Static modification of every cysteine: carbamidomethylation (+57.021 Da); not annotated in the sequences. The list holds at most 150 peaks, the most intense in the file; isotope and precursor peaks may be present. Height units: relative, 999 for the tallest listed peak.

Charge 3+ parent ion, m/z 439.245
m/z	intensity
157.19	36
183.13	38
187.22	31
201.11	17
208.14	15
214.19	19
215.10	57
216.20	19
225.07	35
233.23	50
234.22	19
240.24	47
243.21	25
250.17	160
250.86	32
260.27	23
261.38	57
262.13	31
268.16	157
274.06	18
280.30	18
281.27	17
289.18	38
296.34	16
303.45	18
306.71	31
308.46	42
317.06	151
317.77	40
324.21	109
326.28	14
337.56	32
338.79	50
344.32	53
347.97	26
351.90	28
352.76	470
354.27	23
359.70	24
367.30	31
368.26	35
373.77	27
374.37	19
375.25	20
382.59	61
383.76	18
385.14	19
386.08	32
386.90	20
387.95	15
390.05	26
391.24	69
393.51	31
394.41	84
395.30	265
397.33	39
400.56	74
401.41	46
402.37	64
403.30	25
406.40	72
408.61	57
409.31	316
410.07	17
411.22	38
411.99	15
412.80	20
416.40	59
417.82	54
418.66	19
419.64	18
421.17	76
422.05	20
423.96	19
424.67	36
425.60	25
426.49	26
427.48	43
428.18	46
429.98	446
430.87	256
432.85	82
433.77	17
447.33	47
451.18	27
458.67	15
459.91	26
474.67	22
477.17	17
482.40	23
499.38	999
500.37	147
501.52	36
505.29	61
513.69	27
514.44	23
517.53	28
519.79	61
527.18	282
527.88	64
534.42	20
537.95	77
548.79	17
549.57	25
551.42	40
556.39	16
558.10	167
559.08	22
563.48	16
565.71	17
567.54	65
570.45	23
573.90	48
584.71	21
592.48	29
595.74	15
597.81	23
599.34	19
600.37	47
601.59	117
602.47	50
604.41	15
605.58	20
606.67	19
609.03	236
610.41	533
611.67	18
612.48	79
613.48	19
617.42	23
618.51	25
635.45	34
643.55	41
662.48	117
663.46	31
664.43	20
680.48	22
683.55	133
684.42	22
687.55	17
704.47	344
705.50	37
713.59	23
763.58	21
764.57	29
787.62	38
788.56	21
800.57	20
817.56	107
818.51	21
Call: (+26)-VGANHQALPINR (65%); or anything else (35%)
Annotated peaks:
y4++: 250.17
y8+++ or b6++: 317.06
b7++: 352.76
b4+: 368.26
y3+: 402.37
b8++: 409.31
y4+: 499.38
y4+ isotope: 500.37
y5+: 612.48
y5+ isotope: 613.48
y6+: 683.55
y6+ isotope: 684.42
b7+: 704.47
b7+ isotope: 705.50
b8+: 817.56
b8+ isotope: 818.51

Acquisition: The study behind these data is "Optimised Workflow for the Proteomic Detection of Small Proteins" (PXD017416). Taxon: Bacillus subtilis subsp. subtilis str. 168. Experimental condition: strain: 168 trp+; material: cells; extract: trypsin digest; method: LTQ Orbitrap Elite, CID. Peptides were generated by digestion with trypsin. Fragmentation | CID. Expect fragment mass errors of up to 0.5 m/z.